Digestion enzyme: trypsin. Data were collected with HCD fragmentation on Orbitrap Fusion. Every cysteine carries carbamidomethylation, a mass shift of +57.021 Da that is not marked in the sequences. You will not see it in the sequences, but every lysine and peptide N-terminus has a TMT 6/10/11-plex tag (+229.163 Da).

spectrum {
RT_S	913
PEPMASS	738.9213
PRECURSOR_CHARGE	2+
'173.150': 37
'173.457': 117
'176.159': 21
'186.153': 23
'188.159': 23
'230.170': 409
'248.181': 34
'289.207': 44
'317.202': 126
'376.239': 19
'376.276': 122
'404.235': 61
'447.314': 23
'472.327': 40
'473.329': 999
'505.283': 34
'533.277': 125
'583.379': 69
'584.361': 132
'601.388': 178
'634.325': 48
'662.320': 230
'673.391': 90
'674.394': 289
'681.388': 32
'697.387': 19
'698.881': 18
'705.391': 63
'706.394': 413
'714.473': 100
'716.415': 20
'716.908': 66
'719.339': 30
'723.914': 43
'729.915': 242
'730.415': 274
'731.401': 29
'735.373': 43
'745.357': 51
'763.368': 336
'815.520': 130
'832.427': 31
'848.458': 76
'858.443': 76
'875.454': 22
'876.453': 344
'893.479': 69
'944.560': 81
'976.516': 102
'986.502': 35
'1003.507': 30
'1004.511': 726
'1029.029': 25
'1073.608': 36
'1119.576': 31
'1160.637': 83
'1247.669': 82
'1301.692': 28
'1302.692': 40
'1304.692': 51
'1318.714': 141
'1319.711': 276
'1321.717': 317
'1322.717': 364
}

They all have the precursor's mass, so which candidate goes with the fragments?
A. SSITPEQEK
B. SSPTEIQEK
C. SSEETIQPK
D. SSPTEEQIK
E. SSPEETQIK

C

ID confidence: 99%
Peak annotations: 473.329 y2, 1004.511 b7, 230.170 intact tag, 876.453 b6, 763.368 b5, 730.415 precursor-H2O²⁺+i, 729.915 precursor-H2O²⁺, 662.320 b4, 601.388 y3, 584.361 y3-NH3, 815.520 y5, 317.202 b1, 533.277 b3, 376.276 y1, 976.516 a7, 714.473 y4, 1160.637 y8, 944.560 y6, 848.458 a6, 858.443 b6-H2O, 583.379 y3-H2O, 404.235 b2, 745.357 b5-H2O, 634.325 a4, 289.207 a1, 735.373 a5, 1073.608 y7, 986.502 b7-H2O, 505.283 a3, 376.239 a2